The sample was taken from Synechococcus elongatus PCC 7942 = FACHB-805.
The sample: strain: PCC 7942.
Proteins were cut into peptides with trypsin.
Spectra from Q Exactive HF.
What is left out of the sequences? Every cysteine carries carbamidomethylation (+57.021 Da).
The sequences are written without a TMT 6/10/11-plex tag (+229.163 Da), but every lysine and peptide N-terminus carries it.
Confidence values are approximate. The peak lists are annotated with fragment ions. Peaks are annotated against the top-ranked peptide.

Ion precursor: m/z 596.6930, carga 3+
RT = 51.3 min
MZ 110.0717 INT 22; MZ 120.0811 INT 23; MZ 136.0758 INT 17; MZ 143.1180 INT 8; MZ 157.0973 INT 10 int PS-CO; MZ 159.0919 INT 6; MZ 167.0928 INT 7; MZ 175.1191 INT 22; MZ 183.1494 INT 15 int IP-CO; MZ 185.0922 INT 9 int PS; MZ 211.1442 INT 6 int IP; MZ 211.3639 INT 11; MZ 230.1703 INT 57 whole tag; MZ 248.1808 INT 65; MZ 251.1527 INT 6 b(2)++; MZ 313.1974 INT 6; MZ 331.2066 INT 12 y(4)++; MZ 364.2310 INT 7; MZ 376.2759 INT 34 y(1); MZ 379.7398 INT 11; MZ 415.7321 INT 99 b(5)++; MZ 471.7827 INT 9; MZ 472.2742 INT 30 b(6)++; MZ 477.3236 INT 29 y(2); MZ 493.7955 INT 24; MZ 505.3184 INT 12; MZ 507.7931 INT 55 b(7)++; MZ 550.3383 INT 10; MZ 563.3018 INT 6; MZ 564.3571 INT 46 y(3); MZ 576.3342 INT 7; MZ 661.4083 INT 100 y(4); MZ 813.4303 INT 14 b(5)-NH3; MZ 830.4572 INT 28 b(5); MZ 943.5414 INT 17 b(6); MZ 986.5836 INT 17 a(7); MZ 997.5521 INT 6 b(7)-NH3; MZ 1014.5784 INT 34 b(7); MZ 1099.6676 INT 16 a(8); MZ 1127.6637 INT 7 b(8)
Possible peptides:
1) DRLTDLAIPSTK: 99%
Modified residues: only the fixed ones; Chemical formula: C73[13C]8H140N18[15N]2O24; Calculated monoisotopic mass: 1787.0558 Da; Precursor mass error: +0.7 ppm; Bonds covered: 8 of 11